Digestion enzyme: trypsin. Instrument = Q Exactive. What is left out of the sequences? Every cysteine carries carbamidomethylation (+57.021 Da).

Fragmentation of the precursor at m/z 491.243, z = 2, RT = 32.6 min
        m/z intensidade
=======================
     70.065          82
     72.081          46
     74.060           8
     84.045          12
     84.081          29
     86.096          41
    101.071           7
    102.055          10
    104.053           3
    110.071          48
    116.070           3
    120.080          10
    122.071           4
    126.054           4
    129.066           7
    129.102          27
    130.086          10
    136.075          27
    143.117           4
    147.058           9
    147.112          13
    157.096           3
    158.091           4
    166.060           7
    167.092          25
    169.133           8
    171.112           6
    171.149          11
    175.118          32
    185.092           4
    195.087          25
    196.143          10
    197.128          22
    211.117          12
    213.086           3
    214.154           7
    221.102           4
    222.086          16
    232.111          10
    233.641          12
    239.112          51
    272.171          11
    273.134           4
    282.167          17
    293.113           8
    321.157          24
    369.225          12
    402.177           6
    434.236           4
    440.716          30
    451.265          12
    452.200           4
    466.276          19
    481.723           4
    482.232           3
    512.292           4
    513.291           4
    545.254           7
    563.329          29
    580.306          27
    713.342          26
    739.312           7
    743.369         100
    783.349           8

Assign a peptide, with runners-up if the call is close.
THYELYR 99%

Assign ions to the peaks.
mz,ion
175.12,y1
451.27,y3
580.31,y4
743.37,y5
440.72,y6^2+
239.11,b2
402.18,b3
158.09,y1-NH3
321.16,y2-NH3
434.24,y3-NH3
221.10,b2-H2O
74.06,a1
211.12,a2
482.23,precursor-H2O^2+
293.11,internal YE
84.05,Imm-E-H2O
86.10,Imm-L/I
102.06,Imm-E
110.07,Imm-H
136.08,Imm-Y

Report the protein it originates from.
Septin (MEDL_22122, A0A8S3RF37), residues 292 to 298.

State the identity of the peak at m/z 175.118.
For m/z 175.118, the assignment is y1: the last residue (R), charge 1+.

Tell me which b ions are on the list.
b2 and b3.